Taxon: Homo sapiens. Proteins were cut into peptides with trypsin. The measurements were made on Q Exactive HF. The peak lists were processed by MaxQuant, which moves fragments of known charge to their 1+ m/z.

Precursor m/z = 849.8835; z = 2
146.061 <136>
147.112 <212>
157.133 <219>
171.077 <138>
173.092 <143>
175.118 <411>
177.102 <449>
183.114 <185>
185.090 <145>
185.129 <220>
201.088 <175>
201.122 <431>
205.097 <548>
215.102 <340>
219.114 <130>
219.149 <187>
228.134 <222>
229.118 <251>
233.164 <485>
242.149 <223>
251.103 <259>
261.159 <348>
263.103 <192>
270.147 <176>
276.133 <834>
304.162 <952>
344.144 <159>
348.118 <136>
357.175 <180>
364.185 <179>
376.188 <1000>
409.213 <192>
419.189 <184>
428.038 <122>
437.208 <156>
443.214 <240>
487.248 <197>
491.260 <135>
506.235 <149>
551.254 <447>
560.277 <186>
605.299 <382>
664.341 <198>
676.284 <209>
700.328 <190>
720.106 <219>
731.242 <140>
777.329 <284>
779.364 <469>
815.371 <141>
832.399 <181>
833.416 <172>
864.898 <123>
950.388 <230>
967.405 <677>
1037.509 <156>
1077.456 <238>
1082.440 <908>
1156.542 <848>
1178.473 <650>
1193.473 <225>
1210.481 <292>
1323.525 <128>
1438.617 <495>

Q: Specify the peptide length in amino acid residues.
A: 13 residues.

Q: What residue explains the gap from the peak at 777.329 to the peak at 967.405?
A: With a residue mass of 190.074, tryptophan (W) with oxidation to kynurenine matches the gap of 190.076.

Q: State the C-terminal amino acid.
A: The residue is arginine (R).

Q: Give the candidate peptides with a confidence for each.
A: IFDLQDW(kyn)TQEDER
Estimated probability: 90%

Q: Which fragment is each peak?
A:
m/z 175.118: y1
m/z 304.162: y2
m/z 419.189: y3
m/z 676.284: y5
m/z 777.329: y6
m/z 967.405: y7
m/z 1082.440: y8
m/z 1210.481: y9
m/z 1438.617: y11
m/z 261.159: b2
m/z 376.188: b3
m/z 950.388: y7-NH3
m/z 1193.473: y9-NH3
m/z 233.164: a2
m/z 357.175: internal-DLQ

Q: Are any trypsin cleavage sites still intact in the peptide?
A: Zero missed sites.

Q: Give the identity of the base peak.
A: m/z 376.188 is assigned as b3, that is, the first 3 residues (IFD), charge 1+.